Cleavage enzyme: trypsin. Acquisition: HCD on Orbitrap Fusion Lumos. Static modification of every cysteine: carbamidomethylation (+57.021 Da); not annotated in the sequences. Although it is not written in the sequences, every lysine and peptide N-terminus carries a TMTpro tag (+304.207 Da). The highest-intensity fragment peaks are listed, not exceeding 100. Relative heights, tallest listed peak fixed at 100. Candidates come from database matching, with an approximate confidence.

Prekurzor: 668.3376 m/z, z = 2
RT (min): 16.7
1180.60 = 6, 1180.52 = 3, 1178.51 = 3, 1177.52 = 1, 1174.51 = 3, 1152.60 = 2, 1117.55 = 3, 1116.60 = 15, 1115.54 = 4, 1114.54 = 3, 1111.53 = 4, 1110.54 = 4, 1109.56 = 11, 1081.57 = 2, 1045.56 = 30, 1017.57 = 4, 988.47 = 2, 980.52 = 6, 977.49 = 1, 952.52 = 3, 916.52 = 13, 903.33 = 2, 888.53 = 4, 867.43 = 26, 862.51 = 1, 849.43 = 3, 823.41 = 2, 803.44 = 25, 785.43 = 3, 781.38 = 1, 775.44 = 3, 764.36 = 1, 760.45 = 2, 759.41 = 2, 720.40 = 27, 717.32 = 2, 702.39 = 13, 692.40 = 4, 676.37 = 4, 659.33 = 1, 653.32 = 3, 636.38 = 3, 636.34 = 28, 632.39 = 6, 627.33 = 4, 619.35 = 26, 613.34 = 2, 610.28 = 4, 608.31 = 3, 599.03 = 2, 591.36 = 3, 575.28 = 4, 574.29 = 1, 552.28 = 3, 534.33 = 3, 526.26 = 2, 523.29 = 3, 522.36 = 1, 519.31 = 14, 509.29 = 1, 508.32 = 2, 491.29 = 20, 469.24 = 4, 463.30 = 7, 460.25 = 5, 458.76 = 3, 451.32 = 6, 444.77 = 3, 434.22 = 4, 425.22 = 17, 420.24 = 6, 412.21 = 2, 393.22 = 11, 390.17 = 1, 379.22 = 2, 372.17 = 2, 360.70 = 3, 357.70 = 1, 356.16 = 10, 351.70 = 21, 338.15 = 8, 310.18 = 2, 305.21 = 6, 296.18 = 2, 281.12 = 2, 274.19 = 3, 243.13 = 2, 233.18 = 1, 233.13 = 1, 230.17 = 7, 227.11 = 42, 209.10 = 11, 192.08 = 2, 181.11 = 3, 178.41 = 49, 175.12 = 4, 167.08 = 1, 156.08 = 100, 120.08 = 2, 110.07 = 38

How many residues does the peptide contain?
Number of residues: 8.

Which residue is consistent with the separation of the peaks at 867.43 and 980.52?
For a gap of 113.09, the match is leucine or isoleucine (L/I), with residue mass 113.08.

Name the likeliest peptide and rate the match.
WQTM(ox)IEAH 99%

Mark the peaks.
m/z 156.08: y1 +H
m/z 227.11: y2 +A
m/z 356.16: y3 +E
m/z 469.24: y4 +I
m/z 717.32: y6 +TM(ox)
m/z 491.29: b1 +W
m/z 619.35: b2 +Q
m/z 720.40: b3 +T
m/z 867.43: b4 +M(ox)
m/z 980.52: b5 +I
m/z 1109.56: b6 +E
m/z 1180.60: b7 +A
m/z 209.10: y2-H2O
m/z 338.15: y3-H2O
m/z 552.28: y5-CH4SO
m/z 653.32: y6-CH4SO
m/z 781.38: y7-CH4SO
m/z 702.39: b3-H2O
m/z 803.44: b4-CH4SO
m/z 849.43: b4-H2O
m/z 916.52: b5-CH4SO
m/z 1045.56: b6-CH4SO
m/z 1116.60: b7-CH4SO
m/z 463.30: a1
m/z 591.36: a2
m/z 692.40: a3
m/z 952.52: a5
m/z 1081.57: a6
m/z 1152.60: a7
m/z 636.34: parent-CH4SO^2
m/z 659.33: parent-H2O^2
m/z 243.13: int(IE)
m/z 390.17: int(M(ox)IE)
m/z 110.07: H immonium
m/z 305.21: whole tag

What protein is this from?
Small ribosomal subunit protein eS1 (RPS3A, P61247), residues 117 to 124.